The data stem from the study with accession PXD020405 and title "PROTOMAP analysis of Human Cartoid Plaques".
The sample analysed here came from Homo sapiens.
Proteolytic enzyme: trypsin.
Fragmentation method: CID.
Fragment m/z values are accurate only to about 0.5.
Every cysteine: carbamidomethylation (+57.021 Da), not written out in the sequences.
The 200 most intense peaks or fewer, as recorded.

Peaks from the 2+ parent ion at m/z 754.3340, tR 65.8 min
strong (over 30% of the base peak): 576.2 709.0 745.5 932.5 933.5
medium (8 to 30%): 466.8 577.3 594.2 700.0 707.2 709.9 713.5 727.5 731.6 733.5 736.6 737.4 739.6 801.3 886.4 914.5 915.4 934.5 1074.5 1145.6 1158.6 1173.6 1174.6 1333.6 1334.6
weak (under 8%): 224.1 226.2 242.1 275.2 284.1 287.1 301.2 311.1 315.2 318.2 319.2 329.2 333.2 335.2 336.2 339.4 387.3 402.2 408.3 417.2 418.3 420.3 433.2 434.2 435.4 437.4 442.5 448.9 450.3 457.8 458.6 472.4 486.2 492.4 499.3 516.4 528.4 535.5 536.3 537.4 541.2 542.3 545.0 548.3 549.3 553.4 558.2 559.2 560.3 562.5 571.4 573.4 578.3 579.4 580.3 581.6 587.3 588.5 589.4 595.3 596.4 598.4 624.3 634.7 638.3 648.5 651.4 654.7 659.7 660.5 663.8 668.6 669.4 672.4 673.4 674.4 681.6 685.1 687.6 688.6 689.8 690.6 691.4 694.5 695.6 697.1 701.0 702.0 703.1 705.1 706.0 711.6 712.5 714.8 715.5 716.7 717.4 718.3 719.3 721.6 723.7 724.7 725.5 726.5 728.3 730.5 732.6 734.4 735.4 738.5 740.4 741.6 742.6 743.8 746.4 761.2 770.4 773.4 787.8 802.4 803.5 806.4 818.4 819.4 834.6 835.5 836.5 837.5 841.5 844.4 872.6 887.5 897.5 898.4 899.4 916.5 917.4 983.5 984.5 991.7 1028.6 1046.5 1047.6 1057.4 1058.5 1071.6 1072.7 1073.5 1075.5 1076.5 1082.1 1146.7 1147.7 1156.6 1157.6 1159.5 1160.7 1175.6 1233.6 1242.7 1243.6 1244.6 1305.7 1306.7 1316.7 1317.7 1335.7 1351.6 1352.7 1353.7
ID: (fo)-GSCSRPQLCVCR
Match probability: 0.85
Modifications: formylation on the N-terminus
Molecular formula: C57H98N22O20S3
Calculated mass: 1506.6490 Da
Precursor error: +3.0 ppm
Share of listed intensity explained: 44%
Bond coverage: 8 of 11
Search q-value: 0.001
From protein: Latent-transforming growth factor beta-binding protein 2 (LTBP2, Q14767)
Location: 199-210
Species: Homo sapiens
Measured neutral mass: 1506.653 Da
Order taken from the database: G1-S4
Matched peaks: 932.5 y_7, 933.5 y_7 13C, 745.5 precursor-H2O 2+, 576.2 b_5, 1173.6 b_10, 914.5 b_8, 594.2 y_4, 707.2 y_5, 1333.6 b_11, 1074.5 b_9, 1174.6 b_10 13C, 466.8 y_7 2+, 1145.6 a_10, 1334.6 b_11 13C, 886.4 a_8, 801.3 b_7, 1158.6 y_9-NH3, 318.2 y_2-NH3, 1075.5 b_9 13C, 1071.6 y_8-NH3, 548.3 a_5, 434.2 y_3, 595.3 y_4 13C, 335.2 y_2, 802.4 b_7 13C, 897.5 b_8-NH3, 1159.5 y_9-NH3 13C, 558.2 b_5-H2O, 773.4 a_7, 835.5 y_6, 420.3 b_4, 315.2 b_3-H2O, 417.2 y_3-NH3, 818.4 y_6-NH3, 1072.7 y_8-NH3 13C, 819.4 y_6-NH3 13C, 836.5 y_6 13C